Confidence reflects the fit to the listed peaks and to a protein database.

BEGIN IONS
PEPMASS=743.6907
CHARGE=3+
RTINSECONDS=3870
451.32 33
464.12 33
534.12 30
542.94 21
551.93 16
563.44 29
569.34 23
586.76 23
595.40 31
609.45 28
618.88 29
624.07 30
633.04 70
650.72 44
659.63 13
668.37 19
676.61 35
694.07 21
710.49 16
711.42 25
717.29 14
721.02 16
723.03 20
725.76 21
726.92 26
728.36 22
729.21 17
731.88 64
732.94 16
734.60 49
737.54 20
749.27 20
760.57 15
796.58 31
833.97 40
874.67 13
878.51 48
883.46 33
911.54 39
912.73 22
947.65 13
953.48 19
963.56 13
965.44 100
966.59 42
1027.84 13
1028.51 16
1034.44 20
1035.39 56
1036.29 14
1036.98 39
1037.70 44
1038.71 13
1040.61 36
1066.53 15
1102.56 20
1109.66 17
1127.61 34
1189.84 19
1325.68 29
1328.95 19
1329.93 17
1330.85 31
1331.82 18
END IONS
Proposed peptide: [TMTpro]-YTVQDESHSEWVSCVR (confidence 0.99)
PTMs: a TMTpro tag on the N-terminus
Calculated mass: 2228.0493 Da
Precursor error: +0.4 ppm
Share of listed intensity explained: 49%
Backbone bonds with an ion: 10 of 15
Source protein: Small ribosomal subunit protein RACK1 (Rack1, P68040)
Protein positions: 140-155
Protein's organism: Mus musculus
Identified fragments: 464.12 y4, 563.44 y5, 878.51 y7, 965.44 y8, 1102.56 y9, 551.93 y9^2, 595.40 y10^2, 717.29 y12^2, 569.34 b2, 668.37 b3, 796.58 b4, 911.54 b5, 1040.61 b6, 1127.61 b7, 633.04 b8^2, 676.61 b9^2, 833.97 b11^2, 883.46 b12^2, 542.94 y9-H2O^2, 1109.66 b7-H2O, 624.07 b8-H2O^2, 731.88 b10-H2O^2, 874.67 b12-H2O^2, 912.73 b5 M+1, 966.59 y8 M+1

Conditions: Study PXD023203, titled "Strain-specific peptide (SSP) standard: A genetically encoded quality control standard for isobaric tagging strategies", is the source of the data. Species: Mus musculus. Recorded for this sample: material: liver; mixed channels: liver from 8 mouse strains (129S1/SvImJ, A/J, C57BL/6J, CAST/EiJ, NOD/ShiLtJ, NZO/HlLtJ, PWK/PhJ, WSB/EiJ). The protease here was trypsin. MS2 spectra: CID, acquired on Orbitrap Eclipse. The fragment scans are low resolution (about ±0.5 m/z).